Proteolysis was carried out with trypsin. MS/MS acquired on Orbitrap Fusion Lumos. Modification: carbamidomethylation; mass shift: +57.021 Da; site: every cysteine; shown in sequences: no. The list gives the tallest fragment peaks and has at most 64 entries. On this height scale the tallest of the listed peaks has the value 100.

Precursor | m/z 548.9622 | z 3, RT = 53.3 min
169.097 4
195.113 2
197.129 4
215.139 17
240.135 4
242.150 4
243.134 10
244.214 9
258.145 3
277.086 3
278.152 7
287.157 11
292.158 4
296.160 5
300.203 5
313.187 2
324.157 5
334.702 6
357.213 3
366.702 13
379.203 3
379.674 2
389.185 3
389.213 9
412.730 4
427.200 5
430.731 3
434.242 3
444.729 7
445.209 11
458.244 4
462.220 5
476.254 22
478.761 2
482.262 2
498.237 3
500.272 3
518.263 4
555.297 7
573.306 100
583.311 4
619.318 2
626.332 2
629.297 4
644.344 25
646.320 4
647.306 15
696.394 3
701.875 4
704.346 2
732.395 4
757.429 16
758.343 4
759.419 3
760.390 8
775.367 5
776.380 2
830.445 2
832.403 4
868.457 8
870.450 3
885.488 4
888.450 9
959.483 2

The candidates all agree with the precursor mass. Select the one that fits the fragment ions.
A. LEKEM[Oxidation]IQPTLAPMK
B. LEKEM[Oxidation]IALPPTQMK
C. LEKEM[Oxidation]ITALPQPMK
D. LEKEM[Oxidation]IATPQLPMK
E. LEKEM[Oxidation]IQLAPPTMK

E fits best. Per candidate, the matched b and y ions number 12 for A, 9 for B, 9 for C, 9 for D and 16 for E.

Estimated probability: 0.99
Assignments: 278.152 = y2, 379.203 = y3, 476.254 = y4, 573.306 = y5, 287.157 = y5^2, 644.344 = y6, 757.429 = y7, 885.488 = y8, 701.875 = y12^2, 243.134 = b2, 500.272 = b4, 647.306 = b5, 324.157 = b5^2, 760.390 = b6, 888.450 = b7, 444.729 = b7^2, 458.244 = y4-H2O, 555.297 = y5-H2O, 626.332 = y6-H2O, 868.457 = y8-NH3, 434.242 = y8-H2O^2, 482.262 = b4-H2O, 583.311 = b5-CH4SO, 629.297 = b5-H2O, 696.394 = b6-CH4SO, 215.139 = a2, 732.395 = a6, 169.097 = internal-AP, 195.113 = internal-PP, 240.135 = internal-EK-H2O, 242.150 = internal-IQ, 258.145 = internal-EK, 277.086 = internal-EM[Oxidation], 296.160 = internal-PPT, 313.187 = internal-QLA, 389.185 = internal-M[Oxidation]IQ, 427.200 = internal-PPTM, 518.263 = internal-KEM[Oxidation]I
Probable co-eluting peptide: VKEILSAAGAEIDEAK [z=3] - 357.213 = b3, 462.220 = y4, 704.346 = y6, 832.403 = y8